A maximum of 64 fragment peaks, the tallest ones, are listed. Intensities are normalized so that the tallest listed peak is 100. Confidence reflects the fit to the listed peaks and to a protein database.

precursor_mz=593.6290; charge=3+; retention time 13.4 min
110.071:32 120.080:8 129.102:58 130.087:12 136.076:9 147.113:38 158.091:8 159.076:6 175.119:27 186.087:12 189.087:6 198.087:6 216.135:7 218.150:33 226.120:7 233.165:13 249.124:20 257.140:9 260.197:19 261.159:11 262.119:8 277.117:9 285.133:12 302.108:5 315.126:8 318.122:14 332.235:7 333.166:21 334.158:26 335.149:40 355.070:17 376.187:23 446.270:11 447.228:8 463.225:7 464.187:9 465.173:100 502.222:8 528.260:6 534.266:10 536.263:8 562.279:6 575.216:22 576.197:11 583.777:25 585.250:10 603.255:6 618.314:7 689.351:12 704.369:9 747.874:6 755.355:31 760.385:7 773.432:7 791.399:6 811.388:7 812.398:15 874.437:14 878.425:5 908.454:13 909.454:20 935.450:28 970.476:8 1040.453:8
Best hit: HFSSGSIKGSSGLAGGSSR
Match probability: 0.99
Formula: C73H119N25O27 | Theoretical neutral mass: 1777.8707 Da | Precursor error: -3.1 ppm | Explained intensity: 22% | Cleavages seen: 9 of 18 | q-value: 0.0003 | Neutral mass: 1777.865 Da | Order taken from the database: H1-F2, S3-S6, I7-K8, G12-L13, G15-S18
Assignments:
  110.071 immonium H
  935.450 y11
  175.119 y1
  812.398 y18-H2O 2+
  186.087 AGG internal
  285.133 b2
  534.266 y6
  585.250 b6-H2O
  704.369 y8
  257.140 a2
  120.080 immonium F
  158.091 y1-NH3
  970.476 b10-H2O
  463.225 y5
  603.255 b6
  791.399 y9
  747.874 y17 2+
  878.425 y10

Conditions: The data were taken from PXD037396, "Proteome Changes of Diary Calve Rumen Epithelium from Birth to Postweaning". The sample material stems from Bos taurus. Experimental condition: strain: Holstein; material: rumen epithelium. Cleavage enzyme: trypsin. Fragmentation by HCD; spectra measured on Q Exactive HF.